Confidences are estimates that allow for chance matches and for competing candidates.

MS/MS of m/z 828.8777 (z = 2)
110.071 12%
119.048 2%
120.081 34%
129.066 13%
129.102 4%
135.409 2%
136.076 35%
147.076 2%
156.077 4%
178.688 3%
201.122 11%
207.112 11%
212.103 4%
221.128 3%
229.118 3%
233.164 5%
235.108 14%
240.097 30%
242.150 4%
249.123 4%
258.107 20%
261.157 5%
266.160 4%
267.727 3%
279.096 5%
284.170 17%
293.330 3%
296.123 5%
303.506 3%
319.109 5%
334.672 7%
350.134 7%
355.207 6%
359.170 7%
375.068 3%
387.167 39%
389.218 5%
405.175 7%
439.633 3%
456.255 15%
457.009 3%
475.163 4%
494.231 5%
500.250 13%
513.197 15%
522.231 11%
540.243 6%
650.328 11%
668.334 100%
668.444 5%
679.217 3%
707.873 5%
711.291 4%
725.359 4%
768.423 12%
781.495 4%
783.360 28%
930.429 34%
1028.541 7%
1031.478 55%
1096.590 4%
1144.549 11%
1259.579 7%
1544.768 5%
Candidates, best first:
1) YAYDITFDPDTAHK (prob. 99%)
Elemental formula: C76H105N17O25 | Monoisotopic mass: 1655.7468 Da | Mass error: -3.6 ppm | Matched intensity: 63% | Bond coverage: 10 of 13 | Precursor neutral mass: 1655.741 Da
Explained peaks:
110.071 12% <Imm-H>
119.048 2% <?>
120.081 34% <Imm-F>
129.066 13% <?>
129.102 4% <y1-H2O>
135.409 2% <?>
136.076 35% <Imm-Y>
147.076 2% <?>
156.077 4% <?>
178.688 3% <?>
201.122 11% <internal-DI-CO>
207.112 11% <a2>
212.103 4% <?>
221.128 3% <internal-TF-CO>
229.118 3% <internal-DI>
233.164 5% <?>
235.108 14% <b2>
240.097 30% <?>
242.150 4% <?>
249.123 4% <internal-TF>
258.107 20% <?>
261.157 5% <?>
266.160 4% <y2-H2O>
267.727 3% <?>
279.096 5% <internal-YD>
284.170 17% <y2>
293.330 3% <?>
296.123 5% <?>
303.506 3% <?>
319.109 5% <?>
334.672 7% <?>
350.134 7% <internal-AYD>
355.207 6% <y3>
359.170 7% <?>
375.068 3% <?>
387.167 39% <?>
389.218 5% <?>
405.175 7% <?>
439.633 3% <?>
456.255 15% <y4>
457.009 3% <?>
475.163 4% <?>
494.231 5% <?>
500.250 13% <?>
513.197 15% <b4>
522.231 11% <internal-PDTAH>
540.243 6% <?>
650.328 11% <y6-H2O>
668.334 100% <y6>
668.444 5% <?>
679.217 3% <?>
707.873 5% <?>
711.291 4% <?>
725.359 4% <?>
768.423 12% <?>
781.495 4% <?>
783.360 28% <y7>
930.429 34% <y8>
1028.541 7% <?>
1031.478 55% <y9>
1096.590 4% <?>
1144.549 11% <y10>
1259.579 7% <y11>
1544.768 5% <?>

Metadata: This one is from Homo sapiens. Fragmentation: HCD.